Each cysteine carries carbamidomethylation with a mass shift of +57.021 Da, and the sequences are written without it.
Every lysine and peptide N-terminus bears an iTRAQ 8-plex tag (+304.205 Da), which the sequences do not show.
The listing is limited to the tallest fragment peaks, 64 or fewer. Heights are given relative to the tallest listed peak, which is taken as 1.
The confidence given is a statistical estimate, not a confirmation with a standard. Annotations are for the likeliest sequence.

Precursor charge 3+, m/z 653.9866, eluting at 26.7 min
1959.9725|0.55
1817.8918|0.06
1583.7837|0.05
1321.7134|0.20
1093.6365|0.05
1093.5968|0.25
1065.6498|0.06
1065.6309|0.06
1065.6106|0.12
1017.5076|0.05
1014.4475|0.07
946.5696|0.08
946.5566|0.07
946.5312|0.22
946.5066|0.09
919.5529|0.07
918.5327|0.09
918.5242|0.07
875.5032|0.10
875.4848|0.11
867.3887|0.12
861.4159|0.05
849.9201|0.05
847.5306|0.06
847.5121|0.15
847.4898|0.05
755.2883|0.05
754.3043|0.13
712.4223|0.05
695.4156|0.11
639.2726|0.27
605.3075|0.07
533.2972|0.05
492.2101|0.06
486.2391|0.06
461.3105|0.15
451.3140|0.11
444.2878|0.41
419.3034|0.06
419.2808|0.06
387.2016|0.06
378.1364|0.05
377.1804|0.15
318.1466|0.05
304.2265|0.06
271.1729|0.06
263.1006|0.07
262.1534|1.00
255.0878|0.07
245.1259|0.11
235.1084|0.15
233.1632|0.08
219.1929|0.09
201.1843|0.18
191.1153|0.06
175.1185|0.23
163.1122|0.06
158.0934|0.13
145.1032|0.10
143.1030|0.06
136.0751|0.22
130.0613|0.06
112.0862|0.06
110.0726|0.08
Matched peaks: 112.0862 imm(R-NH3), 136.0751 imm(Y), 158.0934 y1-NH3, 175.1185 y1, 235.1084 internal YA, 245.1259 y2-NH3, 262.1534 y2, 263.1006 internal DF, 271.1729 b2-NH3++, 318.1466 internal PGY, 377.1804 y3, 461.3105 b1, 492.2101 y4, 639.2726 y5, 695.4156 b4-NH3, 754.3043 y6, 847.5121 a5, 849.9201 b12++, 867.3887 y7, 875.5032 b5, 946.5312 b6, 1014.4475 y8, 1065.6106 a7, 1093.5968 b7, 1321.7134 b9, 1959.9725 prec
Assignment: RPPGYAFIDFDDSR (prob. 0.99)
Modifications: only the fixed ones
Formula: C82[13C]7H130N23[15N]O26
Calculated mass: 1958.9793 Da
Matched intensity: 62%
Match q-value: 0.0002
Measured neutral mass: 1958.938 Da
Residues whose order the peaks leave open: P2-Y5

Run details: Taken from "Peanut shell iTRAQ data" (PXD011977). The material is from Arachis hypogaea. Experimental condition: run type: fraction series; material: shell; extract: high-pH reversed-phase peptide fraction; itraq channels: mixed treatment conditions. enzyme=trypsin. The mass spectrometer was TripleTOF 5600.